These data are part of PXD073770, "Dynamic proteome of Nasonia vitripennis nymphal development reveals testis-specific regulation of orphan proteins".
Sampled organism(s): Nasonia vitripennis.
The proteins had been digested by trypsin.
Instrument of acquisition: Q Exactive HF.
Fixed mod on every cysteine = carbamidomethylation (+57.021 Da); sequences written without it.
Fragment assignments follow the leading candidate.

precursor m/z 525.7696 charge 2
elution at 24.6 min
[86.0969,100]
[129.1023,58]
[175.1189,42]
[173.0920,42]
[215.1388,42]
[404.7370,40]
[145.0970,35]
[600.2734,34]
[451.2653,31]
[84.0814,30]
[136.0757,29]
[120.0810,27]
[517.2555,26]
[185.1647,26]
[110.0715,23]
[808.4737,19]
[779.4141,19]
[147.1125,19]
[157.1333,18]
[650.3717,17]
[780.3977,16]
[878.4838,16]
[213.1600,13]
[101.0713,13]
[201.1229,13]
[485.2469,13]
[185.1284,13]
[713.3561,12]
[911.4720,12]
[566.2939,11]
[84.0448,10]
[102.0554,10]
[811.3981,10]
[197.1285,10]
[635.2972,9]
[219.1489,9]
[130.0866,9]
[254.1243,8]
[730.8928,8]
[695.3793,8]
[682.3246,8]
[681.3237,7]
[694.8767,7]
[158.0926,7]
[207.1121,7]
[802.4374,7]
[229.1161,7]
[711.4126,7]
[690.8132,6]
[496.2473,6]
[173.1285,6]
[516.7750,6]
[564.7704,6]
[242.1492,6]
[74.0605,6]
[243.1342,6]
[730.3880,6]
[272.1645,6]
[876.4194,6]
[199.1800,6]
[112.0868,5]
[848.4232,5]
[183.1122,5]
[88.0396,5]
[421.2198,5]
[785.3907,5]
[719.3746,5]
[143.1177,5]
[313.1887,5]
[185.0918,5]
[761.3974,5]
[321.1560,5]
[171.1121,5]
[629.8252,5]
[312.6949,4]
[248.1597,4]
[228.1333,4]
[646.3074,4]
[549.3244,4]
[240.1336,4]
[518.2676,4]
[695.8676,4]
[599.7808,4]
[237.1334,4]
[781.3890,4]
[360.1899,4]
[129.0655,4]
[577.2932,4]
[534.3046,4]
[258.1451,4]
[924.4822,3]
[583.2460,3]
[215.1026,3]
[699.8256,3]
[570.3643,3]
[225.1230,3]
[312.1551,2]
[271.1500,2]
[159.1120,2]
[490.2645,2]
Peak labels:
* 86.0969 = imm(L/I)
* 175.1189 = y1
* 600.2734 = b5
* 451.2653 = y3
* 136.0757 = imm(Y)
* 517.2555 = parent-NH3²⁺
* 780.3977 = y6
* 485.2469 = b4
* 713.3561 = b6
* 566.2939 = y4
* 254.1243 = b2-NH3
* 681.3237 = y5
* 158.0926 = y1-NH3
* 876.4194 = b7
* 112.0868 = imm(R-NH3)
* 848.4232 = a7
* 88.0396 = imm(D)
* 321.1560 = y2-NH3
* 583.2460 = b5-NH3
* 271.1500 = b2
Sequence: NRVDDLYR, probability 99%
PTMs: none
Calculated mass: 1049.5254 Da
Precursor mass error: -0.7 ppm
Matched intensity: 31%
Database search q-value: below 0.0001
Order taken from the database: N1-R2
Further peaks fit a co-eluting peptide: TAVETTSLTK [z=2] - y1 147.1125, b2 173.0920, y2 248.1597, y5 549.3244, y6 650.3717, y7 779.4141, y8 878.4838